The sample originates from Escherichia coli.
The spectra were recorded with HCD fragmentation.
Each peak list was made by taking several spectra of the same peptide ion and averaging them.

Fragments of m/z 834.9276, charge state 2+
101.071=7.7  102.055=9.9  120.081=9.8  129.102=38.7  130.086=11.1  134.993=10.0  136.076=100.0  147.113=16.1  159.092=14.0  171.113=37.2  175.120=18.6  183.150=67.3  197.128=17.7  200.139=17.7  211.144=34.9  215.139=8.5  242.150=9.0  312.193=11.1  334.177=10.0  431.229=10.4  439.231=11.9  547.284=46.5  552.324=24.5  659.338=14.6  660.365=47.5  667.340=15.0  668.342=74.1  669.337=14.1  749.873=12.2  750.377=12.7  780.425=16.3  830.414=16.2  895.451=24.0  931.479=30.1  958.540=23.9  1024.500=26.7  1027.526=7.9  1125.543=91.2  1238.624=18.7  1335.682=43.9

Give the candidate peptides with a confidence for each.
LGYPITD(me)DLDIYTR - very high

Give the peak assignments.
175.120 is y1, 439.231 is y3, 667.340 is y5, 780.425 is y6, 895.451 is y7, 1024.500 is y8, 1125.543 is y9, 1238.624 is y10, 1335.682 is y11, 668.342 is y11^2+, 749.873 is y12^2+, 171.113 is b2, 334.177 is b3, 431.229 is b4, 659.338 is y11-H2O^2+, 183.150 is internal PI-CO, 197.128 is internal IT-H2O, 211.144 is internal PI, 215.139 is internal IT, 312.193 is internal PIT, 669.337 is internal PITD(me)DL, 136.076 is imm(Y), 750.377 is y12^2+ isotope

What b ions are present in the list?
b2, b3 and b4.

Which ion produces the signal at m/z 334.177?
m/z 334.177 = b3; the first 3 residues (LGY), charge 1+.